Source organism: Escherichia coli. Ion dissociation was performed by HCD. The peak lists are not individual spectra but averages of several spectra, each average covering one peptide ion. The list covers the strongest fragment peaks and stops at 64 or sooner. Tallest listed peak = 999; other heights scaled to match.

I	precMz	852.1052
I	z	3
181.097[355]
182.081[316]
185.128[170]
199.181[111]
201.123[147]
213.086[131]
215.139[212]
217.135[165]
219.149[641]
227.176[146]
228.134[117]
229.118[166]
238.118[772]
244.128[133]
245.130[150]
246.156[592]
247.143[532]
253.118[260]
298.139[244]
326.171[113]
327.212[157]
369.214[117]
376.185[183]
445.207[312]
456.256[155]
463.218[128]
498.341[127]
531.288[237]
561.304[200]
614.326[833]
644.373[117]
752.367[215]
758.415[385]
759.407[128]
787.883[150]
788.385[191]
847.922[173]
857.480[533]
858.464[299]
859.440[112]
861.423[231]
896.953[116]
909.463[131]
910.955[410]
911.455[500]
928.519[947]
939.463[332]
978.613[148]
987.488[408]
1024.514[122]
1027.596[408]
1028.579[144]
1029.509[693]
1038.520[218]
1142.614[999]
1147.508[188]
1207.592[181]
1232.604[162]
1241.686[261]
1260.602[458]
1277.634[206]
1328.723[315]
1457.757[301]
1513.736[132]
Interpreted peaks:
ion	m/z
y1	182.081
y2	253.118
b3	327.212
b4	456.256
b6	614.326
b9	987.488
b11	1260.602
b13++	752.367
b14++	787.883
b15++	861.423
b16++	910.955
b17++	939.463
b19++	1038.520
b19-H2O++	1029.509
a11	1232.604
internal GPTL	369.214
b14++ iso1	788.385
b16++ iso1	911.455
First choice: RAVEGTPFEC[Carbamidomethyl]LKDAFVGPTLIAY (prob. 99%)
PTMs: carbamidomethylation on C10
Molecular formula: C117H180N28O34S
Calculated mass: 2553.2937 Da
Intensity explained: 32%
Bond coverage: 13 of 22
From protein: Large ribosomal subunit protein uL10 (rplJ, P0A7J3)
Residues: 62-84
Protein's organism: Escherichia coli
Stretches of unproven order: R1-V3, G5-T6, P7-E9, C10-L11, K12-D13, P18-T19